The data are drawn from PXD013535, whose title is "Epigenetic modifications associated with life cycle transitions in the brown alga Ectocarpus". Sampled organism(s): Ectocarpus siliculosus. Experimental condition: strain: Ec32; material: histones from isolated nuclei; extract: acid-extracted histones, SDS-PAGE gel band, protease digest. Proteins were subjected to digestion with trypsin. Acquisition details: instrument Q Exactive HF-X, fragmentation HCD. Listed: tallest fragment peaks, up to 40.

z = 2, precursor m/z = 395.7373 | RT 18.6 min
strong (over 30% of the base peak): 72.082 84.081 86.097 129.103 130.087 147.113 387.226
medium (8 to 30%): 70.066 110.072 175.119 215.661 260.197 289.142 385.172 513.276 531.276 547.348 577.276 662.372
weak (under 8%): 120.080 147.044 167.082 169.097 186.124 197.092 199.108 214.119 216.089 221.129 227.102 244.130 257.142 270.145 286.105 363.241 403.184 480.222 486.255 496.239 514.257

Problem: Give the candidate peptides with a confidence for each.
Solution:
- KDTSVIK [secure, 98%]

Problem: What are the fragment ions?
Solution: immonium V (72.082), immonium K-NH3 (84.081), immonium L/I (86.097), y1-H2O (129.103), y1-NH3 (130.087), y1 (147.113), b2-NH3 (227.102), b2 (244.130), y2 (260.197), parent-NH3++ (387.226), int. DTSV (403.184), b5 (531.276), y5 (547.348), y6 (662.372)

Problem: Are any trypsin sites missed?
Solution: Yes, 1; the enzyme did not cut after K1.

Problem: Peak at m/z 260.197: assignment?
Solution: The signal at m/z 260.197 corresponds to y2, namely the last 2 residues (IK), charge 1+.

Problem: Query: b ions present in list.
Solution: b2 and b5.